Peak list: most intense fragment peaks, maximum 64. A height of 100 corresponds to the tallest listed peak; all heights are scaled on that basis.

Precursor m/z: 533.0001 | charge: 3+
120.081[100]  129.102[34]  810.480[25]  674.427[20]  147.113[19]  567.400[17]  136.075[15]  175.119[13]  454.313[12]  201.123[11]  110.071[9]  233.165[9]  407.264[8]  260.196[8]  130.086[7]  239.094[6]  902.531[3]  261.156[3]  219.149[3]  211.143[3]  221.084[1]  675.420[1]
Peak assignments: 147.113 -> y1 +K, 260.196 -> y2 +I, 407.264 -> y3 +F, 674.427 -> y6 +GPI, 902.531 -> y8 +DL, 454.313 -> b4, 567.400 -> b5 +L, 810.480 -> b7 +QD, 129.102 -> y1-H2O, 130.086 -> y1-NH3, 219.149 -> b4-NH3++, 211.143 -> internal PI, 120.081 -> immonium F
Best match: LRLALQDLGPIFIK
Reliability: very strong
PTMs: none; Elemental formula: C76H129N19O18; Error: +1.4 ppm; Bond coverage: 8 of 13; Measured neutral mass: 1595.978 Da; Residues the ladder does not order: L1-A4, G9-I11

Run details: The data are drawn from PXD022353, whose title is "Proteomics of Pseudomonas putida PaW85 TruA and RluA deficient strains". Sample organism: Pseudomonas putida KT2440. Sample conditions: strain: PaW85 (KT2440 isogenic); material: whole cells; genotype: wild type; medium: M9 glucose + casamino acids; time: mid-log phase. The proteins had been digested by trypsin. The experiment used LTQ Orbitrap XL as its mass spectrometer.